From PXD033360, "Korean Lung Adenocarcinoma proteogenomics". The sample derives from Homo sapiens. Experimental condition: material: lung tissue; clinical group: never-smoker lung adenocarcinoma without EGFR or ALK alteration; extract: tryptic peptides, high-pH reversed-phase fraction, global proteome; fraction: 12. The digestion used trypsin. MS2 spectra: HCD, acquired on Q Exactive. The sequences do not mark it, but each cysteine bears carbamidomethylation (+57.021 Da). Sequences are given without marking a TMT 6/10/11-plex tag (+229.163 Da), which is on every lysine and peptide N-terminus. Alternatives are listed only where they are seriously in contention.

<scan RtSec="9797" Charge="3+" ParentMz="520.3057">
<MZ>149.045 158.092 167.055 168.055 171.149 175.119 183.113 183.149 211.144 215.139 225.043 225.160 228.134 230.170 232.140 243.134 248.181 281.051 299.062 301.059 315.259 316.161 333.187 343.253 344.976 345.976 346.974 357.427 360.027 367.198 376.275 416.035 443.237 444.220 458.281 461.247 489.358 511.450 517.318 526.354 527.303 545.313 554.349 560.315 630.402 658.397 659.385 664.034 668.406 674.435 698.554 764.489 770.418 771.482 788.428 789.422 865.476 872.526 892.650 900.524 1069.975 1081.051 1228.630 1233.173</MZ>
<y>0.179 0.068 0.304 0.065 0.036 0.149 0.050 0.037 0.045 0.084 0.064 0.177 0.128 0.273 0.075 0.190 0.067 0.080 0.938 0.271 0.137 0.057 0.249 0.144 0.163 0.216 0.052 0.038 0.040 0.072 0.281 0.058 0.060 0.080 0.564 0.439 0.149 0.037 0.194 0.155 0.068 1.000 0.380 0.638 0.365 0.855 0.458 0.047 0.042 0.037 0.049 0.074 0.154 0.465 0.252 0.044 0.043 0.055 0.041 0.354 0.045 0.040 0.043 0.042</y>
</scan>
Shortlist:
#1 IDSILEVVQTGR | 99%
PTMs: only the fixed ones
Formula: C65[13C]4H120N17[15N]O22
Error: +1.5 ppm
Bond coverage: 11 of 11
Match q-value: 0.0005
From protein: Protein PALS2 (PALS2, Q9NZW5)
Observed mass: 1557.895 Da
Marked peaks:
y1-NH3	158.09
y1	175.12
int LE-CO	215.14
int VQ	228.13
intact tag	230.17
y2	232.14
int LE	243.13
a1	315.26
y3-NH3	316.16
y3	333.19
b1	343.25
y4-H2O	443.24
y4-NH3	444.22
b2	458.28
y4	461.25
a3	517.32
b3-H2O	527.30
b3	545.31
y5	560.32
a4	630.40
b4	658.40
y6	659.39
y7-H2O	770.42
b5	771.48
y7	788.43
a6	872.53
b6	900.52